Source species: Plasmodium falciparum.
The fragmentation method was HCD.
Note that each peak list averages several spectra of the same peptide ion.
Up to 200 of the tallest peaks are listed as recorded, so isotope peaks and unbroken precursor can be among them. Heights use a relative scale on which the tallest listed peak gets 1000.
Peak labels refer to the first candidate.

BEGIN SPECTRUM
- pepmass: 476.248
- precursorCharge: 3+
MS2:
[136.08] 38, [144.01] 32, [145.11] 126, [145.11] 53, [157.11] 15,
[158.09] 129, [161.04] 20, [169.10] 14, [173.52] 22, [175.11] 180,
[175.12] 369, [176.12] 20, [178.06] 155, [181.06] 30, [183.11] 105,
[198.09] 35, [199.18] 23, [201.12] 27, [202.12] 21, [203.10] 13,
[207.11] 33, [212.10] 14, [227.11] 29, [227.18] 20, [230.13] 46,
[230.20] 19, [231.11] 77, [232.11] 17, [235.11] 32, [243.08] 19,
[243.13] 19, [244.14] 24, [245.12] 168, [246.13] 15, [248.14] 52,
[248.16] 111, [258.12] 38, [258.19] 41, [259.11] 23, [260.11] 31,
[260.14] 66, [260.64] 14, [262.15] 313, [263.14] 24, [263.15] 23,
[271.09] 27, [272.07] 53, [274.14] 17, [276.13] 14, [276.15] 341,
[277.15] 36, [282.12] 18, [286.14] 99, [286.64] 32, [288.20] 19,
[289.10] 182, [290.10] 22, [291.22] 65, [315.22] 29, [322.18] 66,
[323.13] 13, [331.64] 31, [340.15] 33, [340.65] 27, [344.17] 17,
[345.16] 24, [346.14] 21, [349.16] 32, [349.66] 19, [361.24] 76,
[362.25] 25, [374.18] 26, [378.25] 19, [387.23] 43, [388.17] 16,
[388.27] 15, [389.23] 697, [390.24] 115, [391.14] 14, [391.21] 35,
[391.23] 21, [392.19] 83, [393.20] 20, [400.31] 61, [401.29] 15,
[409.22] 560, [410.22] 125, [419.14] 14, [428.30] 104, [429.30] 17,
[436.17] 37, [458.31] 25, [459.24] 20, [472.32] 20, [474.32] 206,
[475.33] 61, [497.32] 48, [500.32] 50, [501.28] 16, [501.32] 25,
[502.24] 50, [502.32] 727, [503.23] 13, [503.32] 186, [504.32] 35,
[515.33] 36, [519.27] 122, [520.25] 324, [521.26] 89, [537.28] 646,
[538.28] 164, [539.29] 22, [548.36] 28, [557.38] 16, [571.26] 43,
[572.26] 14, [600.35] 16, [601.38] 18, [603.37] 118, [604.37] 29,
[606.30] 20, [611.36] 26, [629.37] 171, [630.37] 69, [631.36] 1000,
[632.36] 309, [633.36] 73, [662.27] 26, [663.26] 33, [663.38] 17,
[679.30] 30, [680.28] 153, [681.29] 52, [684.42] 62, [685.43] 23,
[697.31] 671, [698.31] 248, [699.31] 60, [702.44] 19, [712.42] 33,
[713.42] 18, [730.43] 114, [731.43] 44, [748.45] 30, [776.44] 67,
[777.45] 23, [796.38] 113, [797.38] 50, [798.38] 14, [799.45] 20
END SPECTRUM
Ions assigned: 175.12 -> y1+ | 262.15 -> y2+ | 409.22 -> y3+ | 537.28 -> y4+ | 697.31 -> y5+ | 349.16 -> y5++ | 796.38 -> y6+ | 276.15 -> b1+ | 389.23 -> b2+ | 502.32 -> b3+ | 631.36 -> b4+ | 730.43 -> b5+ | 157.11 -> y1-H2O+ | 158.09 -> y1-NH3+ | 244.14 -> y2-H2O+ | 245.12 -> y2-NH3+ | 391.21 -> y3-H2O+ | 392.19 -> y3-NH3+ | 519.27 -> y4-H2O+ | 520.25 -> y4-NH3+ | 260.14 -> y4-H2O++ | 679.30 -> y5-H2O+ | 680.28 -> y5-NH3+ | 340.15 -> y5-H2O++ | 340.65 -> y5-NH3++ | 712.42 -> b5-H2O+ | 248.16 -> a1+ | 361.24 -> a2+ | 474.32 -> a3+ | 603.37 -> a4+ | 702.44 -> a5+ | 199.18 -> int(LL-CO) | 207.11 -> int(FS-CO) | 227.18 -> int(LL) | 232.11 -> int(VC[+57.0215]-CO) | 235.11 -> int(FS) | 243.13 -> int(LE) | 248.14 -> int(QF-CO) | 260.11 -> int(VC[+57.0215]) | 276.13 -> int(QF) | 289.10 -> int(C[+57.0215]Q) | 388.17 -> int(VC[+57.0215]Q) | 436.17 -> int(C[+57.0215]QF) | 502.24 -> int(LEVC[+57.0215]) | 145.11 -> whole tag | 176.12 -> y1+ M+1 | 246.13 -> y2-NH3+ M+1 | 260.64 -> y4-H2O++ M+1 | 263.15 -> y2+ M+1 | 277.15 -> b1+ M+1 | 290.10 -> int(C[+57.0215]Q) M+1 | 349.66 -> y5++ M+1 | 390.24 -> b2+ M+1 | 393.20 -> y3-NH3+ M+1 | 410.22 -> y3+ M+1 | 475.33 -> a3+ M+1 | 503.32 -> b3+ M+1 | 504.32 -> b3+ M+2 | 521.26 -> y4-NH3+ M+1 | 538.28 -> y4+ M+1 | 539.29 -> y4+ M+2 | 604.37 -> a4+ M+1 | 632.36 -> b4+ M+1 | 633.36 -> b4+ M+2 | 681.29 -> y5-NH3+ M+1 | 698.31 -> y5+ M+1 | 699.31 -> y5+ M+2 | 713.42 -> b5-H2O+ M+1 | 731.43 -> b5+ M+1 | 797.38 -> y6+ M+1 | 798.38 -> y6+ M+2
Peptide: [+144.1021]-MLLEVC[+57.0215]QFSR
ID confidence: 0.99
Formula: C59[13C]3H103N16[15N]O17S2; Calculated mass: 1425.7230 Da; Intensity explained: 77%; Bond coverage: 9 of 9; Order not shown by the fragments: none